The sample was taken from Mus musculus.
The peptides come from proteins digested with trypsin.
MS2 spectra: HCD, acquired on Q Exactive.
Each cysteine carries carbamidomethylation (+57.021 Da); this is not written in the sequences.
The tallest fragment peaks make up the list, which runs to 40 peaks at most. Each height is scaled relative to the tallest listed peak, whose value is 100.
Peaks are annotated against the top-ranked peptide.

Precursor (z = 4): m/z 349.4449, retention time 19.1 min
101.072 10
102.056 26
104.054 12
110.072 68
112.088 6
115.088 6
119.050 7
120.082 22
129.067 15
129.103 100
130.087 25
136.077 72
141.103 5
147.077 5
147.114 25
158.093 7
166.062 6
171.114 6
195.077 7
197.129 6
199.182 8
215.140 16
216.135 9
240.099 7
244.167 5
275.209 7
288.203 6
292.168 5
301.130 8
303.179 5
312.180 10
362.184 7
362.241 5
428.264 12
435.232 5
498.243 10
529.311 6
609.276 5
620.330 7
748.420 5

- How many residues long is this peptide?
  The peptide is 11 residues long.

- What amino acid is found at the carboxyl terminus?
  Lysine [K].

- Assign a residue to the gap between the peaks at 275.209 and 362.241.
  gap=87.032; residue=serine (S); residue mass=87.032

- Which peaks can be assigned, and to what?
  y1 +K = 147.114; y2 +K = 275.209; y3 +S = 362.241; y5 +EE = 620.330; y6 +K = 748.420; y1-18 = 129.103; y1-17 = 130.087; a2 = 199.182; imm Q = 101.072; imm E = 102.056; imm Y = 136.077

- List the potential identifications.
  LLEQYKEESKK
Estimated probability: 0.99

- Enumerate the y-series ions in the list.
  y1, y2, y3, y5 and y6.

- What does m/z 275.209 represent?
  The ion observed at m/z 275.209 is y2. It represents the last 2 residues (KK), charge 1+.